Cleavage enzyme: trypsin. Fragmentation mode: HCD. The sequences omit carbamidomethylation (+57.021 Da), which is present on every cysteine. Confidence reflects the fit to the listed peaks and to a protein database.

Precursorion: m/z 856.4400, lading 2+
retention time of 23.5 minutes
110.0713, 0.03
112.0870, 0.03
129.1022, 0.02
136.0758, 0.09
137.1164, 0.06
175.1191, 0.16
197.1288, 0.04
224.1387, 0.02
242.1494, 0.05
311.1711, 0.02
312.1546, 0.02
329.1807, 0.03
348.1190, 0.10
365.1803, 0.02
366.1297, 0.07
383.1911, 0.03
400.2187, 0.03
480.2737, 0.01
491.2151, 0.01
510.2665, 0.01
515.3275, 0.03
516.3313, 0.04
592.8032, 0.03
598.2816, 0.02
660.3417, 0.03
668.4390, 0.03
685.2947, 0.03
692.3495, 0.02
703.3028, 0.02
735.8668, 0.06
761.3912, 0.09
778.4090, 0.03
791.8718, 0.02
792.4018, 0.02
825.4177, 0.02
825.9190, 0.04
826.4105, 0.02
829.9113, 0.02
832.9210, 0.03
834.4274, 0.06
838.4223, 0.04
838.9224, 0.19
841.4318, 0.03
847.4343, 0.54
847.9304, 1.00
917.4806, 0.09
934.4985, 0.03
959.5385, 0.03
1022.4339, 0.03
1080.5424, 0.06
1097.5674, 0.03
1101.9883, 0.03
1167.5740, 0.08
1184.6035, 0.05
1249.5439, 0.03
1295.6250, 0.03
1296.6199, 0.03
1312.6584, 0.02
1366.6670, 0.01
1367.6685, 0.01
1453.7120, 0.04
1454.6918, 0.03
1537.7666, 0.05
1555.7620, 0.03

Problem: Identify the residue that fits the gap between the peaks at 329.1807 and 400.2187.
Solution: The gap is 71.0380, which matches alanine (A), residue mass 71.0371.

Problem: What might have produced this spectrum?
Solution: QLSAQSYGVTSSTARR [very strong]

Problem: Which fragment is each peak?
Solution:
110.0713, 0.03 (?)
112.0870, 0.03 (immonium R-NH3)
129.1022, 0.02 (?)
136.0758, 0.09 (immonium Y)
137.1164, 0.06 (?)
175.1191, 0.16 (y1)
197.1288, 0.04 (?)
224.1387, 0.02 (b2-H2O)
242.1494, 0.05 (b2)
311.1711, 0.02 (b3-H2O)
312.1546, 0.02 (b3-NH3)
329.1807, 0.03 (b3)
348.1190, 0.10 (?)
365.1803, 0.02 (?)
366.1297, 0.07 (?)
383.1911, 0.03 (b4-NH3)
400.2187, 0.03 (b4)
480.2737, 0.01 (?)
491.2151, 0.01 (?)
510.2665, 0.01 (b5-H2O)
515.3275, 0.03 (?)
516.3313, 0.04 (?)
592.8032, 0.03 (y11²⁺)
598.2816, 0.02 (b6-NH3)
660.3417, 0.03 (y6-NH3)
668.4390, 0.03 (?)
685.2947, 0.03 (?)
692.3495, 0.02 (y13²⁺)
703.3028, 0.02 (?)
735.8668, 0.06 (y14²⁺)
761.3912, 0.09 (y7-NH3)
778.4090, 0.03 (y7)
791.8718, 0.02 (?)
792.4018, 0.02 (y15²⁺)
825.4177, 0.02 (?)
825.9190, 0.04 (?)
826.4105, 0.02 (?)
829.9113, 0.02 (?)
832.9210, 0.03 (?)
834.4274, 0.06 (?)
838.4223, 0.04 (?)
838.9224, 0.19 (?)
841.4318, 0.03 (?)
847.4343, 0.54 (prec-H2O²⁺)
847.9304, 1.00 (prec-NH3²⁺)
917.4806, 0.09 (y9-NH3)
934.4985, 0.03 (y9)
959.5385, 0.03 (?)
1022.4339, 0.03 (?)
1080.5424, 0.06 (y10-NH3)
1097.5674, 0.03 (y10)
1101.9883, 0.03 (?)
1167.5740, 0.08 (y11-NH3)
1184.6035, 0.05 (y11)
1249.5439, 0.03 (?)
1295.6250, 0.03 (y12-NH3)
1296.6199, 0.03 (y12-NH3 isotope)
1312.6584, 0.02 (y12)
1366.6670, 0.01 (y13-NH3)
1367.6685, 0.01 (y13-NH3 isotope)
1453.7120, 0.04 (y14-NH3)
1454.6918, 0.03 (?)
1537.7666, 0.05 (b15)
1555.7620, 0.03 (?)